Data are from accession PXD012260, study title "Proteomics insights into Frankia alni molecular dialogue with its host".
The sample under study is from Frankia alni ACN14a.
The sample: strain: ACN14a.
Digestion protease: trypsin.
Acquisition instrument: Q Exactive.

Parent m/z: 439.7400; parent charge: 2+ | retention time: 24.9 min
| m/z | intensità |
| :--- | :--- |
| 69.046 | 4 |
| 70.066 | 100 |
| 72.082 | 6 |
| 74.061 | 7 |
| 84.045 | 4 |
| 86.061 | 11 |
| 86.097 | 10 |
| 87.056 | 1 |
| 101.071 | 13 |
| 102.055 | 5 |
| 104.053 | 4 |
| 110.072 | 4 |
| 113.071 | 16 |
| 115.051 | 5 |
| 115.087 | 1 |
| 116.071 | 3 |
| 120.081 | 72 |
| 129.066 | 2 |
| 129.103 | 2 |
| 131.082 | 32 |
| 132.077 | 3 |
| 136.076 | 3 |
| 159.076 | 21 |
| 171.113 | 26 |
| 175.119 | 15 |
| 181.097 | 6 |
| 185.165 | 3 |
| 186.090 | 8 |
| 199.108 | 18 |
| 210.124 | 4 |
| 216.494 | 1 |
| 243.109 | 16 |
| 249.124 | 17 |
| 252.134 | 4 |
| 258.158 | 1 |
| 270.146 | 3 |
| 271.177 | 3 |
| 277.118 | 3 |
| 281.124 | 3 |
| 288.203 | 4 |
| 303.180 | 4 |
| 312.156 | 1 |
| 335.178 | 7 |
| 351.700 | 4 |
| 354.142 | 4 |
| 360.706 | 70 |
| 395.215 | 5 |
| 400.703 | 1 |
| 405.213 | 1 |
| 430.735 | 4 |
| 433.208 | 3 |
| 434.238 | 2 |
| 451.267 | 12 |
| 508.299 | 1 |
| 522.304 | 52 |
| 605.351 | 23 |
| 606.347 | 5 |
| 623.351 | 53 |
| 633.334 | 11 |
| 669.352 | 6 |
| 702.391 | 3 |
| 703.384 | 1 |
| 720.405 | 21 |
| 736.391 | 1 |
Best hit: GTPTAYIR - 99%
Chemical formula: C39H63N11O12
Calculated mass: 877.4658 Da
Precursor mass error: -0.4 ppm
Bond coverage: 6 of 7
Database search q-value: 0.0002
Protein match: Band 7 domain-containing protein (FRAAL0512, Q0RTB4)
Species: Frankia alni
Precursor neutral mass: 877.465 Da
Stretches of unproven order: G1-T2
Labelled peaks: 70.066 Imm-P; 360.706 y6++; 623.351 y5; 522.304 y4; 131.082 a2; 171.113 TP-CO internal; 159.076 b2; 720.405 y6; 199.108 TP internal; 175.119 y1; 451.267 y3; 86.097 Imm-L/I; 74.061 Imm-T; 181.097 TP-H2O internal; 351.700 y6-H2O++; 430.735 parent-H2O++; 288.203 y2; 252.134 PTA-H2O internal; 702.391 y6-H2O; 270.146 PTA internal; 433.208 PTAY internal; 136.076 Imm-Y; 271.177 y2-NH3; 434.238 y3-NH3